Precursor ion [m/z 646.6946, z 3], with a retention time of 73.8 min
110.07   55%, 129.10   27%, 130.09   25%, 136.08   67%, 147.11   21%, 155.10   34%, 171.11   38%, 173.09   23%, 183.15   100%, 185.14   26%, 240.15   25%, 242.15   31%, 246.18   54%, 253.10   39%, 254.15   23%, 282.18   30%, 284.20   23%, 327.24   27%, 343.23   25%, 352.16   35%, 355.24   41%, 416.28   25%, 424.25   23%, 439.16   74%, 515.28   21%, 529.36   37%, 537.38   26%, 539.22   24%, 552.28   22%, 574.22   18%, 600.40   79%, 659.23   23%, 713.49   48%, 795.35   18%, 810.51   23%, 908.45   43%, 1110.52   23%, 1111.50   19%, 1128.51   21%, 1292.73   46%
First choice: LGTVVHDADYGPIALGLVK (confidence 0.99)
Monoisotopic mass: 1937.0622 Da; Error: -0.1 ppm; Source protein: Predicted aminomethyltransferase related to GcvT (Cgl2581, Q8NMJ2); Location: 308-326; Species: Corynebacterium glutamicum; Neutral mass: 1937.062 Da; Order not shown by the fragments: L1-G2, T3-D9, Y10-G11, G16-L17
Peaks accounted for: 147.11 -> y1, 246.18 -> y2, 416.28 -> y4, 529.36 -> y5, 600.40 -> y6, 713.49 -> y7, 171.11 -> b2, 908.45 -> b9, 1128.51 -> b11, 129.10 -> y1-18, 254.15 -> b3-18, 1110.52 -> b11-18, 242.15 -> internal ALG, 282.18 -> internal PIA, 284.20 -> internal LGL, 352.16 -> internal VHD, 439.16 -> internal HDAD, 110.07 -> imm H, 136.08 -> imm Y

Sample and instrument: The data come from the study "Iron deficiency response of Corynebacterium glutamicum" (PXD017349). The sample was taken from Corynebacterium glutamicum ATCC 13032. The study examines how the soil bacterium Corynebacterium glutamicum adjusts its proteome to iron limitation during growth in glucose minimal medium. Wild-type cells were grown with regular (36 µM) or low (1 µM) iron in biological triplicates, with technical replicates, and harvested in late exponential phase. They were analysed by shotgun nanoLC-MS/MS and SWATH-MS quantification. Recorded for this sample: strain: ATCC 13032; genotype: wild type; material: cells; medium: glucose minimal medium; time: late exponential phase; treatment: regular iron; dose: 36 µM iron. The protease used was trypsin. Data acquired on TripleTOF 6600.